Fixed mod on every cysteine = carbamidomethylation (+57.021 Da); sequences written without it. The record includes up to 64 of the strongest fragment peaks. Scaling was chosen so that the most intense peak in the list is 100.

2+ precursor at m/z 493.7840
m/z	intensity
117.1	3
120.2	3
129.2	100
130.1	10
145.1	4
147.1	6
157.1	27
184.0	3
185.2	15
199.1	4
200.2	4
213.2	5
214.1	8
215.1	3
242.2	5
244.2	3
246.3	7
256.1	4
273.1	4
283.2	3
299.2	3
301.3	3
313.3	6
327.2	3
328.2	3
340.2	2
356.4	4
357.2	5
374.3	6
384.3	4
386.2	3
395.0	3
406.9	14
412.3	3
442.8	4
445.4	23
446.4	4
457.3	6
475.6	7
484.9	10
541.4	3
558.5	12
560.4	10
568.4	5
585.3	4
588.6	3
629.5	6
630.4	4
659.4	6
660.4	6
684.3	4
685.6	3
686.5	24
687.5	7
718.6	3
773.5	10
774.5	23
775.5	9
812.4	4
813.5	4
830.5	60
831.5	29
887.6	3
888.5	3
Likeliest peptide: GVGSGALAQVK
ID confidence: 99%
Mods: none; Calculated monoisotopic mass: 985.5556 Da; Error: -2.2 ppm; Share of listed intensity explained: 64%; Cleavages seen: 9 of 10; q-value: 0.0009; Measured neutral mass: 985.553 Da; Residues whose order the peaks leave open: G1-V2
Peak annotations: {"a2": 129.2, "y1": 147.1, "b2": 157.1, "y2": 246.3, "a4": 273.1, "b4-H2O": 283.2, "b4": 301.3, "b5-H2O": 340.2, "y3-NH3": 357.2, "y3": 374.3, "y9-H2O 2+": 406.9, "y4": 445.4, "y4 isotope": 446.4, "precursor-H2O 2+": 484.9, "y5-NH3": 541.4, "y5": 558.5, "y6": 629.5, "y7": 686.5, "y7 isotope": 687.5, "y8": 773.5, "y9": 830.5, "y9 isotope": 831.5}

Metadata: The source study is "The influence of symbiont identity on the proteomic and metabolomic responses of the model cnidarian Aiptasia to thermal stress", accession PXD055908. The analysed material came from Exaiptasia diaphana. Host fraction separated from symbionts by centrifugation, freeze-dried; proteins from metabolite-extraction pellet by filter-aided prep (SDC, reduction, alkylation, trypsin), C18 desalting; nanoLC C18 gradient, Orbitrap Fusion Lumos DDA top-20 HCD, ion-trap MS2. Peptides were generated by digestion with trypsin. Acquired on Orbitrap Fusion Lumos with HCD. The fragment scans are low resolution (about ±0.5 m/z).